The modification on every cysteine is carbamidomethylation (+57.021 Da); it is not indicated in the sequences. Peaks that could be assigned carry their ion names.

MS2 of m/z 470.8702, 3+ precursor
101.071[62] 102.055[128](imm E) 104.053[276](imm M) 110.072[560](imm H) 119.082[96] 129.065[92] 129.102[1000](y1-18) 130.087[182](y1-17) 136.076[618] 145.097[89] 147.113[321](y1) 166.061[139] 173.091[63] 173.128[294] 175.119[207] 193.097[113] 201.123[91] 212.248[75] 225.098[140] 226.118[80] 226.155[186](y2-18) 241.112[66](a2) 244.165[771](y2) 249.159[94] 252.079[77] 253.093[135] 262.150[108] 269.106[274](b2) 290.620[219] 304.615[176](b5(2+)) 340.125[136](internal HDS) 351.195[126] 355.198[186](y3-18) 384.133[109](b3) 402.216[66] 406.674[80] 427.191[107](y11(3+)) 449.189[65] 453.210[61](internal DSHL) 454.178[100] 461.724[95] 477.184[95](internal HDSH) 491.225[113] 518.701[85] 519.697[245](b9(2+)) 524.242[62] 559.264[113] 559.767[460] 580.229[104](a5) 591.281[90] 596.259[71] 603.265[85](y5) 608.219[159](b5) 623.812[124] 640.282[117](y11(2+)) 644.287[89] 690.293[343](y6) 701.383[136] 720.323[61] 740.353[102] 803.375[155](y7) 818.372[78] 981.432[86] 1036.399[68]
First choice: MHDSHLSS(fo)DEPK - likely; else MHDSHLS(fo)SDEPK - long shot
The fragments leave the site open.
Species: Mus musculus; Neutral mass: 1409.589 Da

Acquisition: Sample organism: Mus musculus. Digestion protease: trypsin.